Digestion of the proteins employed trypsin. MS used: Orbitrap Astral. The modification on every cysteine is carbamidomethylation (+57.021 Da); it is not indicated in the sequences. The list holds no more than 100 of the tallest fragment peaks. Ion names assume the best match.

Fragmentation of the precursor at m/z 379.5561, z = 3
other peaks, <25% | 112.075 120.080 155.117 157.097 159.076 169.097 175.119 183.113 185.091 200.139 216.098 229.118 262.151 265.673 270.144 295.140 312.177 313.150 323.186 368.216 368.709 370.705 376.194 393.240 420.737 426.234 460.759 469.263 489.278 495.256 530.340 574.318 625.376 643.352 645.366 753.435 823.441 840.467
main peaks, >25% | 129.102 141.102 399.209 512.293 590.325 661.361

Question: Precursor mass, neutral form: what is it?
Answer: From (m/z − 1.00728) × 3 we get 1135.646 Da.

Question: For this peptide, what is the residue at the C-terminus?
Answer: R = arginine.

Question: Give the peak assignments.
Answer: 175.12 = y1 +R, 312.18 = y2 +H, 399.21 = y3 +S, 753.44 = y6 +QII, 840.47 = y7 +S, 420.74 = y7 2+, 469.26 = y8 2+ +P, 200.14 = b2 +AK, 368.22 = y6-H2O 2+, 368.71 = y6-NH3 2+, 823.44 = y7-NH3, 183.11 = b2-NH3, 495.26 = b5-NH3, 295.14 = PSQ-H2O internal, 313.15 = PSQ internal, 426.23 = PSQI internal

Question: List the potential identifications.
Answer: AKPSQIISHR, probability 98%